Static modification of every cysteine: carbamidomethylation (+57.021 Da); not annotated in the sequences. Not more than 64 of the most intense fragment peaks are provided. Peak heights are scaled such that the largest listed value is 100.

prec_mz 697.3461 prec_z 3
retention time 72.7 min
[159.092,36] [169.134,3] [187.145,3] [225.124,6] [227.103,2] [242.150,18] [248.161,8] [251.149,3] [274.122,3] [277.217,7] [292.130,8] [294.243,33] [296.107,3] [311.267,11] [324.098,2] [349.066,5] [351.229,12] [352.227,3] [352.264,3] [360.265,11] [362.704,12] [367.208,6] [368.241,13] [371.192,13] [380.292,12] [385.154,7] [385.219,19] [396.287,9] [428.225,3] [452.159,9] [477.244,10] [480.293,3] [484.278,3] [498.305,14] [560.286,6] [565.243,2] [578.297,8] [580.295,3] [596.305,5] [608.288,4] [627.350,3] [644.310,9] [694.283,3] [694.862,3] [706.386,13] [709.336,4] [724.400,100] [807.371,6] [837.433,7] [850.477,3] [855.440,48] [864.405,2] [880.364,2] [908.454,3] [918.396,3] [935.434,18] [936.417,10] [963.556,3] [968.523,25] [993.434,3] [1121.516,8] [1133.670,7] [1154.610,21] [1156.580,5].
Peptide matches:
1) LQELCYQWLMPELHTK as its M+1 isotope	strong
Modifications: only the fixed ones; Molecular formula: C95H145N23O26S2; Calculated monoisotopic mass: 2088.0173 Da; Backbone bonds with an ion: 13 of 15; From protein: Zinc finger protein 397 (ZNF397, Q8NF99); Residues: 71-86; Measured neutral mass: 2089.016 Da (M+1 peak); Order not fixed by the main ion series: L1-Q2, T15-K16
Fragment matches:
724.400,y6
855.440,y7
159.092,imm(W)
968.523,y8
1154.610,y9
385.219,y3
242.150,b2
935.434,b7
498.305,y4
706.386,y6-H2O
371.192,b3
362.704,y6++
477.244,internal PELH
644.310,b5
452.159,internal CYQ
578.297,internal PELHT
292.130,internal YQ
248.161,y2
1121.516,b8
837.433,y7-H2O
367.208,y3-H2O
807.371,b6
225.124,b2-NH3
484.278,b4
251.149,internal LH
480.293,y4-H2O
274.122,internal LC
918.396,b7-NH3
428.225,y7++
627.350,y5
565.243,internal LCYQ
227.103,internal PE

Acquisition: Source organism: Homo sapiens. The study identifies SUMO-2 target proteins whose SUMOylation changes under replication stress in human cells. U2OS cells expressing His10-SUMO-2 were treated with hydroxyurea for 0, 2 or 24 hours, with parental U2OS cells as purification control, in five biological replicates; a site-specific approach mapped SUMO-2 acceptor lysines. The sample: strain: U2OS; treatment: hydroxyurea; time: 2 h; extract: His10-SUMO-2 conjugate purification (denaturing). The proteins underwent trypsin digestion. The experiment used HCD for fragmentation.